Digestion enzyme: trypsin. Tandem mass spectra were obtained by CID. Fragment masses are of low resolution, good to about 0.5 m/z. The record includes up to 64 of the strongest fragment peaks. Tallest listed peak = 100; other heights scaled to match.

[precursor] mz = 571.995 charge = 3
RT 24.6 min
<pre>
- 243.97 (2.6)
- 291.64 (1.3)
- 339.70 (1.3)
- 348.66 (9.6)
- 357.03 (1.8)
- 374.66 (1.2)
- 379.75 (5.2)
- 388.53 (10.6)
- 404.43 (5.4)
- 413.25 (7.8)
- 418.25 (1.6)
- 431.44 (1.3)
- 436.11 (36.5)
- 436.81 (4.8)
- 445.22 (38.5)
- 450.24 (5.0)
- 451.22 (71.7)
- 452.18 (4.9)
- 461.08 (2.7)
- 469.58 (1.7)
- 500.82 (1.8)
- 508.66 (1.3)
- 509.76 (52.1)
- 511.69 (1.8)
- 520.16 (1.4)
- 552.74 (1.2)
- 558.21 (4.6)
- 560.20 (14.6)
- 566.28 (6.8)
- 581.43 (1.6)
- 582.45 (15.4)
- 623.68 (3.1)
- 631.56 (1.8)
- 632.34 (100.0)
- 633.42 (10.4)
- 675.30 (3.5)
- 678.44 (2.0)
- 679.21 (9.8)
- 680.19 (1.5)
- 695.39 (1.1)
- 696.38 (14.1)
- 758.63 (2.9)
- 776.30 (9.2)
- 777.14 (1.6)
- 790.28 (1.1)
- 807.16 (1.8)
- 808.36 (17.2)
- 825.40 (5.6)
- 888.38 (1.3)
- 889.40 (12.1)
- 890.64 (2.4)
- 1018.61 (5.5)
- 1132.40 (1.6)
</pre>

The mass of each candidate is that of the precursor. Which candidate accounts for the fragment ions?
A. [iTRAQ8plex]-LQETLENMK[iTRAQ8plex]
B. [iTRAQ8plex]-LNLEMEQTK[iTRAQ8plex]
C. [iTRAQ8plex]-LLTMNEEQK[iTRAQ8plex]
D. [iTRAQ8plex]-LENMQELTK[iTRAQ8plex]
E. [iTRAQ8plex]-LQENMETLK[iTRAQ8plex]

[iTRAQ8plex]-LQETLENMK[iTRAQ8plex], candidate A. b and y ions that find a matching peak: 15 for A, 4 for B, 3 for C, 3 for D and 4 for E.

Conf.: 0.99
Fragment ions:
  451.22 y1
  582.45 y2
  696.38 y3
  348.66 y3++
  825.40 y4
  413.25 y4++
  675.30 b3
  776.30 b4
  388.53 b4++
  889.40 b5
  445.22 b5++
  1018.61 b6
  509.76 b6++
  632.34 b8++
  678.44 y3-H2O
  679.21 y3-NH3
  808.36 y4-NH3
  379.75 b4-H2O++
  436.11 b5-H2O++
  566.28 parent-H2O+++
  452.18 y1 isotope
  680.19 y3-NH3 isotope
  777.14 b4 isotope